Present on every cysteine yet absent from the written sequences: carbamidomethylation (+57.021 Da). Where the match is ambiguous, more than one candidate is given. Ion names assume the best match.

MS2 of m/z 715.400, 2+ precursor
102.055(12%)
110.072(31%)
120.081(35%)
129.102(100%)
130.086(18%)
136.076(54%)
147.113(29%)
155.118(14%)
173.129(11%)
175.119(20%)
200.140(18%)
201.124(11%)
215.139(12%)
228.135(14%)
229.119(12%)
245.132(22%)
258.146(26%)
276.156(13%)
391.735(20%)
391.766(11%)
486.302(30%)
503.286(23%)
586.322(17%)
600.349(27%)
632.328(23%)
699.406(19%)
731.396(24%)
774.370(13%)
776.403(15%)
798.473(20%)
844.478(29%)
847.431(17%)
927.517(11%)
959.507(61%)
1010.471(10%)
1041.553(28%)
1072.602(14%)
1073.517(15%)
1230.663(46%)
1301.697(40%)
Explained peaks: {"147.113": "y1 +K", "276.156": "y2 +E", "503.286": "y4 +NL", "632.328": "y5 +E", "731.396": "y6 +V", "844.478": "y7 +I", "959.507": "y8 +D", "1230.663": "y11 +SAL", "1301.697": "y12 +A", "200.140": "b2 +KA", "586.322": "b6", "699.406": "b7 +I", "798.473": "b8 +V", "927.517": "b9 +E", "1041.553": "b10 +N", "129.102": "y1-H2O", "130.086": "y1-NH3", "258.146": "y2-H2O", "201.124": "internal LD-CO", "228.135": "internal NL", "229.119": "internal LD", "102.055": "immonium E"}
Candidate peptides:
1) KASALDIVENLEK (0.99)
Molecular formula: C62H108N16O22; Monoisotopic mass: 1428.7824 Da; Explained intensity: 61%; Bond coverage: 10 of 12; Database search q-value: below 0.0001

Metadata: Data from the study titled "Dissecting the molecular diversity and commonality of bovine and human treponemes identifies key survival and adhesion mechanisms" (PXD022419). Experimental condition: organism: Treponema phagedenis; material: cell pellet. The proteins underwent trypsin digestion. Spectrometer: Q Exactive.